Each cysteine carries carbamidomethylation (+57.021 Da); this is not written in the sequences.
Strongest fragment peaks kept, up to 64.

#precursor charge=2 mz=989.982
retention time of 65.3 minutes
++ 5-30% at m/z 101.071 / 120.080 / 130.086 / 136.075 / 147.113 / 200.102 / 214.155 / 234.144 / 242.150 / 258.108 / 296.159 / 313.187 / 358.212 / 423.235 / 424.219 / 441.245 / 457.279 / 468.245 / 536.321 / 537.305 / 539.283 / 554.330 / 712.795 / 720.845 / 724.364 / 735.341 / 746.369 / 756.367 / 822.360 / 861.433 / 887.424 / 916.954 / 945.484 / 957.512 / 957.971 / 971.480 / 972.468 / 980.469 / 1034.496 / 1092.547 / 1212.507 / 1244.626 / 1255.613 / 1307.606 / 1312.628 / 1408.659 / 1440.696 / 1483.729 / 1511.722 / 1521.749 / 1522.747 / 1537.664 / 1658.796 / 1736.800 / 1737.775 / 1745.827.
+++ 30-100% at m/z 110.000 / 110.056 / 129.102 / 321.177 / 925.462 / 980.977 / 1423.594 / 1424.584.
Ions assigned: y1 at 147.113; y2 at 234.144; y3 at 321.177; y4 at 468.245; y5 at 539.283; y7 at 724.364; y8 at 887.424; y9 at 1034.496; y11 at 1244.626; y15²⁺ at 861.433; y16²⁺ at 925.462; b2 at 258.108; b6 at 735.341; b8 at 945.484; b9 at 1092.547; b10 at 1255.613; b11 at 1312.628; b12 at 1440.696; b12²⁺ at 720.845; b13 at 1511.722; b13²⁺ at 756.367; b14 at 1658.796; b15 at 1745.827; y1-H2O at 129.102; y1-NH3 at 130.086; y16-NH3²⁺ at 916.954; a13 at 1483.729; precursor-H2O²⁺ at 980.977; internal-QA at 200.102; internal-PLF at 358.212; imm(Q) at 101.071; imm(F) at 120.080; imm(Y) at 136.075
Best match: EQYGTRPLFYGQAFSSK (99%)
Modifications: none | Molecular formula: C91H131N23O27 | Bonds covered: 12 of 16 | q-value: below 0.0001 | Residues the ladder does not order: Y3-R6, P7-L8
Apparently also in the isolation window: QLAQLPDSCAASADCLEK (2+), giving b2 at 242.150; b3 at 313.187; b4 at 441.245; b5 at 554.330; y7 at 822.360

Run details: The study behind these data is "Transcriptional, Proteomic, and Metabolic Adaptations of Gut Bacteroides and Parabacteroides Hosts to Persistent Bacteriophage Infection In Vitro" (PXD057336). Proteins were cut into peptides with trypsin. Spectra from Orbitrap Exploris 480, fragmentation method HCD.